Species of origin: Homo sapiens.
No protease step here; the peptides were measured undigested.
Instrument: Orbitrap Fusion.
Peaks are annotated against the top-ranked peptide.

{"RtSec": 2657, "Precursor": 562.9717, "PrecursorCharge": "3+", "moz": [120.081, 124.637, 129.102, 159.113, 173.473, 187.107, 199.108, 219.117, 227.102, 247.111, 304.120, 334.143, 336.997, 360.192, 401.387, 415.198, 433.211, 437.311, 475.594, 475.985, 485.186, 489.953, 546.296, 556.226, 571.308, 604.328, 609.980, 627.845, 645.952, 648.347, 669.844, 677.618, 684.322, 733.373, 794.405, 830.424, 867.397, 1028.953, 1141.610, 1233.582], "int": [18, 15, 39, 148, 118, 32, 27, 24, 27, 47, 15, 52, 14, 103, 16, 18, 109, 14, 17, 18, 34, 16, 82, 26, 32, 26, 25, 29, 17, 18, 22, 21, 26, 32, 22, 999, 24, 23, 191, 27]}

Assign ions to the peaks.
y_1-H2O = 129.102, a_2 = 159.113, b_2 = 187.107, internal PT = 199.108, internal VM[Oxidation]-CO = 219.117, internal PE = 227.102, internal VM[Oxidation] = 247.111, b_3 = 334.143, internal M[Oxidation]VL = 360.192, b_4-H2O = 415.198, b_4 = 433.211, internal PEEE = 485.186, b_5 = 546.296, internal PEEEA = 556.226, y_10(2+) = 571.308, y_5 = 604.328, y_11(2+) = 627.845, internal PEEEAK = 684.322, y_6 = 733.373, y_7 = 830.424, y_10 = 1141.610

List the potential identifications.
SVM[Oxidation]VLPTIPEEEAKK - very high, 99%

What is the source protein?
Peroxiredoxin-6 (PRDX6, P30041), residues 186 to 200.

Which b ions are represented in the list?
b2, b3, b4 and b5.

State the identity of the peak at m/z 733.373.
For m/z 733.373, the assignment is y_6: the last 6 residues (EEEAKK), charge 1+.